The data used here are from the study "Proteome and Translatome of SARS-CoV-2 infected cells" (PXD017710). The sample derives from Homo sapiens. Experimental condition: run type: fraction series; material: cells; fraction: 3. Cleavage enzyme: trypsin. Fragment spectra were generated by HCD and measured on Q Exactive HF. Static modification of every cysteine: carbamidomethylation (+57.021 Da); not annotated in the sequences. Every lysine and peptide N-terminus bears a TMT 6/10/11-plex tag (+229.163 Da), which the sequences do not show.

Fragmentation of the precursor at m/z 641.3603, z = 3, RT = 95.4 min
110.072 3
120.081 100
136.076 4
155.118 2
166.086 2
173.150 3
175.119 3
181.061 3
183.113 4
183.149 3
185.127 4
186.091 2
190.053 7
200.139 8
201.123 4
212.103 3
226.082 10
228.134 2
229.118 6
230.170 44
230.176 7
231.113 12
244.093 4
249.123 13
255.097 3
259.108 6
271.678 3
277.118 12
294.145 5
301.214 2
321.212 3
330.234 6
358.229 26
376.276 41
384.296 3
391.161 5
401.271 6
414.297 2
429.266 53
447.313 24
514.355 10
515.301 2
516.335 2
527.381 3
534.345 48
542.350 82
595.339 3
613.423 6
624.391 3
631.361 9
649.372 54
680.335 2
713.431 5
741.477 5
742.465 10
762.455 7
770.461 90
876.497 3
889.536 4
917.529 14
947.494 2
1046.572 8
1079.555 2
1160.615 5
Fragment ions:
F immonium	120.081
b5	770.461
b3	542.350
y4	649.372
b2	429.266
y3	534.345
whole tag	230.170
y1	376.276
b1	358.229
y2	447.313
b6	917.529
internal EF-CO	249.123
internal EF	277.118
a5	742.465
a3	514.355
internal EN-H2O	226.082
y4-H2O	631.361
internal NI-CO	200.139
b7	1046.572
y5	762.455
internal EF-H2O	259.108
a1	330.234
internal VE	229.118
a2	401.271
internal FEN	391.161
b8	1160.615
internal AL	185.127
internal EN	244.093
a6	889.536
internal VE-CO	201.123
b4-NH3	624.391
y6	876.497
y3-H2O	516.335
internal NI	228.134
Best hit: QALVEFENIDSAK
Certainty: high
PTMs: only the fixed ones
Elemental formula: C80[13C]8H142N18[15N]2O27
Precursor error: +1.5 ppm
Cleavages seen: 11 of 12
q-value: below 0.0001
Protein: Heterogeneous nuclear ribonucleoprotein L-like (HNRNPLL, Q8WVV9)
Species: Homo sapiens
Observed mass: 1921.059 Da